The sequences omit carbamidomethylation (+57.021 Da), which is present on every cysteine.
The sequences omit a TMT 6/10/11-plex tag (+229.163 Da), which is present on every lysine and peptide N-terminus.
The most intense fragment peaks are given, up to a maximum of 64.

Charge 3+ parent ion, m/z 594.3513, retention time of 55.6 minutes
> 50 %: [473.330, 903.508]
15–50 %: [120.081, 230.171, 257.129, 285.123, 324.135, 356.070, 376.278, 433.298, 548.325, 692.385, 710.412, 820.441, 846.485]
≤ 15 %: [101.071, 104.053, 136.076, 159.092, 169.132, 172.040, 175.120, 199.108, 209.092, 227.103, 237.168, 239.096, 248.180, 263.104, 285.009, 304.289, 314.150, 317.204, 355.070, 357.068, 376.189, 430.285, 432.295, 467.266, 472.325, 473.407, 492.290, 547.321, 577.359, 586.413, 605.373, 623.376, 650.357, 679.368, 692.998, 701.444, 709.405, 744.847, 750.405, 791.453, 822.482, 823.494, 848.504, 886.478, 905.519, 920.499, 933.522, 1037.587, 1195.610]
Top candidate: SIFDQLFDIPK
Confidence: good
Modified residues: only the fixed ones; Monoisotopic mass: 1780.0177 Da; Share of listed intensity explained: 42%; Bond coverage: 10 of 10; Measured neutral mass: 1780.032 Da; Cleavage: one end was not made by the enzyme; Residues whose order the peaks leave open: none
Assigned peaks:
- y2, 473.330
- b5, 820.441
- imm(F), 120.081
- y1, 376.278
- b4, 692.385
- cleaved tag, 230.171
- b2, 430.285
- b3, 577.359
- b8, 1195.610
- b6, 933.522
- y2^2, 237.168
- y3, 586.413
- y5, 848.504
- imm(Q), 101.071
- int(IFD), 376.189
- b1, 317.204
- y4, 701.444

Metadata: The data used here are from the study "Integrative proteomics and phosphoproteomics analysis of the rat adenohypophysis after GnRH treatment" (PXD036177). The material is from Rattus norvegicus. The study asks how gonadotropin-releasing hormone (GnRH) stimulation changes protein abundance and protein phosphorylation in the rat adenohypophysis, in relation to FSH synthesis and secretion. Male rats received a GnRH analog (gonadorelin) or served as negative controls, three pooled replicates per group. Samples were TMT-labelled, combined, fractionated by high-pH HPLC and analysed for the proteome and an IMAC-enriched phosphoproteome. Sample details: material: adenohypophysis; multiplexed conditions: negative control and GnRH (gonadorelin) treated. Protein cleavage by trypsin. Precursors were fragmented using HCD; instrument: Q Exactive HF.